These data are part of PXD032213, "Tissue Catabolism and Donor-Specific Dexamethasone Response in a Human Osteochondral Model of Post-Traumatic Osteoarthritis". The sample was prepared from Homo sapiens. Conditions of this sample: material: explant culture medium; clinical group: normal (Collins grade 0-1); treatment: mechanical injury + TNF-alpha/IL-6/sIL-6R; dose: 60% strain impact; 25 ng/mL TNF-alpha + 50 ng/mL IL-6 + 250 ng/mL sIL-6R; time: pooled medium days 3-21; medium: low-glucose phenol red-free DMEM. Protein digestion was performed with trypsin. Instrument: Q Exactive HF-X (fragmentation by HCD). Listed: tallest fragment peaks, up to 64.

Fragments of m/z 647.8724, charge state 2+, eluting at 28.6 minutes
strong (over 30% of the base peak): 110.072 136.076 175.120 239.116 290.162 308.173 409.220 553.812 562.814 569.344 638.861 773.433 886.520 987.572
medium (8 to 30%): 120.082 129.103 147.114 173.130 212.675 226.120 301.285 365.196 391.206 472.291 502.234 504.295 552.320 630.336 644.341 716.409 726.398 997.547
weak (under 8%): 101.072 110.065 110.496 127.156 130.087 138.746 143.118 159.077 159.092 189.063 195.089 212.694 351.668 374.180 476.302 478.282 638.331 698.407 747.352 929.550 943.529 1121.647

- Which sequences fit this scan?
  GIHTLGFPPTVR
ID confidence: 99%
Competing matches: none close

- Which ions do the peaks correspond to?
  y7 at 773.43, imm H at 110.07, y9 at 987.57, y10-H2O^2 at 553.81, b3 at 308.17, y8 at 886.52, y5 at 569.34, b6^2 at 290.16, y1 at 175.12, b4 at 409.22, HT internal at 239.12, y10^2 at 562.81, parent-H2O^2 at 638.86, imm F at 120.08, b4-H2O at 391.21, y6 at 716.41, b7 at 726.40, b5-H2O at 504.30, y5-NH3 at 552.32, y4 at 472.29, y6-H2O at 698.41, a2 at 143.12

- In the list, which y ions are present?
  y1, y4, y5, y6, y7, y8, y9 and y10.